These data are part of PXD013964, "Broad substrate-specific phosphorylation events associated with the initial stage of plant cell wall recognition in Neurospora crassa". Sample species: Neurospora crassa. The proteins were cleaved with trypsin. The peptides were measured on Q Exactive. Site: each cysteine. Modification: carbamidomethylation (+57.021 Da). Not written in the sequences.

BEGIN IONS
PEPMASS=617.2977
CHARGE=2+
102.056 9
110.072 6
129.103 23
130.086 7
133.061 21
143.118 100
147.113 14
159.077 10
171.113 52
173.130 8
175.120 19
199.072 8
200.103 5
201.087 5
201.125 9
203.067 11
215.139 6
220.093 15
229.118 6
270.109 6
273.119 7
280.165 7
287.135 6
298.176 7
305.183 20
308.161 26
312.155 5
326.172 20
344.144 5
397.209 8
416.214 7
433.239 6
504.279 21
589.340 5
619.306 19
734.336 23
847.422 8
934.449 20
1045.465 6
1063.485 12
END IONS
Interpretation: AVESLDDAQSAK
Estimated probability: 90%
Chemical formula: C50H84N14O22
Calculated monoisotopic mass: 1232.5885 Da
Precursor error: -6.2 ppm
Species: Neurospora crassa
Residues whose order the peaks leave open: A1-V2, S10-A11
Annotation: imm(E) (102.056) | y1-18 (129.103) | y1-17 (130.086) | a2 (143.118) | y1 (147.113) | SA internal (159.077) | b2 (171.113) | AQ internal (200.103) | y2-17 (201.125) | VE internal (229.118) | AQS internal (287.135) | y3 (305.183) | LDD internal (344.144) | y4-17 (416.214) | y4 (433.239) | y5 (504.279) | y6 (619.306) | y7 (734.336) | y8 (847.422) | y9 (934.449) | y10 (1063.485)